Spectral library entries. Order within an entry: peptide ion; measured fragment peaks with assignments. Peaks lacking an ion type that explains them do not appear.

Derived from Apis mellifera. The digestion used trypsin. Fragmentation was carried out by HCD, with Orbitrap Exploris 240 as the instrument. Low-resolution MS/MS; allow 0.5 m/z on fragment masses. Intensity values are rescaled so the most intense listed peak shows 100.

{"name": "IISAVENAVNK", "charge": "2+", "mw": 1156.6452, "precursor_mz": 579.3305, "mz_values": [129.17,147.18,199.24,227.21,243.22,244.15,261.21,286.19,296.23,343.23,360.22,367.29,387.27,414.24,431.29,545.38,674.38,773.40,844.57,914.57,931.56,932.57], "intensity_values": [16.58,10.77,100.00,31.23,7.56,9.03,23.63,8.17,6.68,9.53,12.46,6.46,6.59,12.42,10.57,12.08,12.93,5.65,6.48,5.33,36.18,22.24], "ann": ["y1-H2O","y1","a2","b2","y2-H2O","y2-NH3","y2","a3","b3-H2O","y3-NH3","y3","b4-H2O","y7²⁺","y4-NH3","y4","y5","y6","y7","y8","y9-NH3","y9","y9 13C"]}
Posterior probability: 0.99